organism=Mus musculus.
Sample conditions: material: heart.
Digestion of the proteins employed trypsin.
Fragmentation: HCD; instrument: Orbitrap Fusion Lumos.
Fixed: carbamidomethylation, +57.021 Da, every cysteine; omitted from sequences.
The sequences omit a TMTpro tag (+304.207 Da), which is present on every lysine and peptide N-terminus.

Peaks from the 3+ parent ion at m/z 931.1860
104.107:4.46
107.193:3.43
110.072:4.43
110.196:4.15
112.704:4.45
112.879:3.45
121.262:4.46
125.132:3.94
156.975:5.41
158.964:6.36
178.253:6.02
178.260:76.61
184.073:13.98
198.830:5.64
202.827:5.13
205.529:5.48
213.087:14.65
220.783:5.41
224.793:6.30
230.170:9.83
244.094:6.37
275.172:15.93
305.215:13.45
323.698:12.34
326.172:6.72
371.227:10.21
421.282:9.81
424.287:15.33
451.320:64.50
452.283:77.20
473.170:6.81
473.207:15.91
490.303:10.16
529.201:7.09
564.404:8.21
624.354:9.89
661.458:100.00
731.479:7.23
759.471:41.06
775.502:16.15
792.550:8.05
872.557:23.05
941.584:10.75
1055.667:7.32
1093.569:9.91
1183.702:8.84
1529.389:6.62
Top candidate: FPPLISINENDPDLM[Oxidation]NPIK
Conf.: highly likely, 90%
Modifications: oxidation on M15
Share of listed intensity explained: 62%
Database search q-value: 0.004
Order not shown by the fragments: P2-L4, S6-D11, P12-M15
Marked peaks: 661.458 y3+; 452.283 b1+; 451.320 y1+; 759.471 b4+; 872.557 b5+; 775.502 y4+; 473.207 internal-PDLM[Oxidation]; 424.287 a1+; 213.087 internal-DP; 305.215 cleaved tag; 941.584 b6-H2O+; 624.354 y8++; 421.282 internal-PPLI; 1183.702 y8-CH4SO+; 564.404 y2+; 731.479 a4+; 326.172 internal-PDL; 244.094 internal-NE